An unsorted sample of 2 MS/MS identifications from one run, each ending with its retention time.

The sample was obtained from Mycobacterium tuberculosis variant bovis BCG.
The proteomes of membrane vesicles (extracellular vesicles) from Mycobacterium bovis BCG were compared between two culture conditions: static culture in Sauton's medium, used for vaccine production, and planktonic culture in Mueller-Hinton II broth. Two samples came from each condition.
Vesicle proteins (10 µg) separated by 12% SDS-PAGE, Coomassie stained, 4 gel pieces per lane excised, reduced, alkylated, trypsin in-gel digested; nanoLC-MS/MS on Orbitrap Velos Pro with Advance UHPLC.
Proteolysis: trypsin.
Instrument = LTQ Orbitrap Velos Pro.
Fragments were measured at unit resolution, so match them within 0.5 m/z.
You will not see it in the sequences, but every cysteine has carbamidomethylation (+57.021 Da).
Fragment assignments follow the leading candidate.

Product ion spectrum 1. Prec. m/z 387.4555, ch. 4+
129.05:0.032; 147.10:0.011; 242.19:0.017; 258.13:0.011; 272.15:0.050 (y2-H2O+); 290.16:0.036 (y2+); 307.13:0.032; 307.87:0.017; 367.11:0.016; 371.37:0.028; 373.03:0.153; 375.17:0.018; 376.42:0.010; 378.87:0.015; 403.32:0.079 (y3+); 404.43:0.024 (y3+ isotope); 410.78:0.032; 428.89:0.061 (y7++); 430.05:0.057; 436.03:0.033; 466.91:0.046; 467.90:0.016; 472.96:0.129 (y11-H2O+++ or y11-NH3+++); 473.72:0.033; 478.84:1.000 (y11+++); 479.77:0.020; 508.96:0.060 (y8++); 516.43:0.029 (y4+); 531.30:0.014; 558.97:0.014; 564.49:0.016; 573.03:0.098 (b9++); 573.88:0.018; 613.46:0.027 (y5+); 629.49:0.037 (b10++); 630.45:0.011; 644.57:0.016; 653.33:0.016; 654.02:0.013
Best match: LKECCDKPLLE[Methyl]K
Assignment confidence: 90%
tR = 21.9 min

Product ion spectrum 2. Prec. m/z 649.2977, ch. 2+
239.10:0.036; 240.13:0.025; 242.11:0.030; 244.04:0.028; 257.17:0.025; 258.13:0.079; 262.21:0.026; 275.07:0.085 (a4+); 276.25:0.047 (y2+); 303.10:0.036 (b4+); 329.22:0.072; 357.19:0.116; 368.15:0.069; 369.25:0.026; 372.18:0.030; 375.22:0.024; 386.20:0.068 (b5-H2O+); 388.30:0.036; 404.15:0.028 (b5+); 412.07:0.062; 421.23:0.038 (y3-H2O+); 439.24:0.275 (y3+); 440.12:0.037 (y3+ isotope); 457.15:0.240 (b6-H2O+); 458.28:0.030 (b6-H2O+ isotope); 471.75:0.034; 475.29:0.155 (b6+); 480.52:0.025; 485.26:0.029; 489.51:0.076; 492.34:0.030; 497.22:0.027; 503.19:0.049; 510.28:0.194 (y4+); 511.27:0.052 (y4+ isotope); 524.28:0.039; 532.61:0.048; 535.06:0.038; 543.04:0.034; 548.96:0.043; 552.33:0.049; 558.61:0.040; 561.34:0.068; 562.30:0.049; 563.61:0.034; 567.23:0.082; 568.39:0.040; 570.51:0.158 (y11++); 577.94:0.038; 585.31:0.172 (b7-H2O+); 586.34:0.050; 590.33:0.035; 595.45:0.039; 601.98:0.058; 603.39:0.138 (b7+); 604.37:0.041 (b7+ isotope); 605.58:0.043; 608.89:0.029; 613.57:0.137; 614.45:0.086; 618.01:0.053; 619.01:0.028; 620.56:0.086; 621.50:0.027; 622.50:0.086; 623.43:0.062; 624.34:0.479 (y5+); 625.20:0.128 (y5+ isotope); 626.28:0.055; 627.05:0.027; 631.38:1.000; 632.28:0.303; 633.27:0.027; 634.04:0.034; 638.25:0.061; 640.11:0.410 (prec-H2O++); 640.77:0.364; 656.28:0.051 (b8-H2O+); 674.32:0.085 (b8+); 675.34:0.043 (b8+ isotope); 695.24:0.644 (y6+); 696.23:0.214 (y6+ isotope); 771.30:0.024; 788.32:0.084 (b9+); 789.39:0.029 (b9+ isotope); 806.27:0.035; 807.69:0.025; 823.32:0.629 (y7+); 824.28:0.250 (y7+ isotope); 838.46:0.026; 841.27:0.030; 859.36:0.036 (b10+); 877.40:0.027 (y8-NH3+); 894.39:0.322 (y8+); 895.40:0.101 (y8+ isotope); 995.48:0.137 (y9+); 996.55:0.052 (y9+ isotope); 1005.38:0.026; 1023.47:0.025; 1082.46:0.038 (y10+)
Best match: ASGSTAQANAM[Dioxidation]TR
Assignment confidence: 90%
tR = 15.3 min